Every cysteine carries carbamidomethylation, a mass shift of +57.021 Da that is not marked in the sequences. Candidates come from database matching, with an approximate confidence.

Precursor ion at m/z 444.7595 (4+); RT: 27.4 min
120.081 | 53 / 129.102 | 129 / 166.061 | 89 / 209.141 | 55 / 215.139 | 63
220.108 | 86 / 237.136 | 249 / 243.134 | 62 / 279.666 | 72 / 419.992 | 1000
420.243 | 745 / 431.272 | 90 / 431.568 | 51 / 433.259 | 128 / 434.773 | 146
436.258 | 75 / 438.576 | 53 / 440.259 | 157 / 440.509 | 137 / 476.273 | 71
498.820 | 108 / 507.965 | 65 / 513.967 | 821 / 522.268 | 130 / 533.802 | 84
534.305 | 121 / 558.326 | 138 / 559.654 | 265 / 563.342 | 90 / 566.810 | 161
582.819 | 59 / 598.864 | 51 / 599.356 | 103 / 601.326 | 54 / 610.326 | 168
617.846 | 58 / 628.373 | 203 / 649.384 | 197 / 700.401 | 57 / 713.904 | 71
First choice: VHLETAEKLDRPLVR, near certain, 99%
Modified residues: none
Formula: C78H134N24O23
Precursor error: +2.0 ppm
Intensity explained: 67%
Measured neutral mass: 1775.009 Da
Order taken from the database: L9-R11, P12-R15
Annotation:
419.992 → y14^4+
513.967 → y13^3+
420.243 → y14^4+ 13C
559.654 → y14^3+
237.136 → b2
649.384 → y11^2+
440.259 → parent-H2O^4+
434.773 → y7^2+
440.509 → parent-H2O^4+ 13C
433.259 → y11^3+
498.820 → y8^2+
563.342 → y9^2+
476.273 → y12^3+
713.904 → y12^2+
209.141 → a2
598.864 → y10^2+
431.568 → b11^3+

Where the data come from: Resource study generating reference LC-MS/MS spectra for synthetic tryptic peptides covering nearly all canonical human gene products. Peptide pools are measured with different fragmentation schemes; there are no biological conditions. Experimental condition: run type: standard. The method of fragmentation was HCD. No biological sample was used; the peptides were synthesised.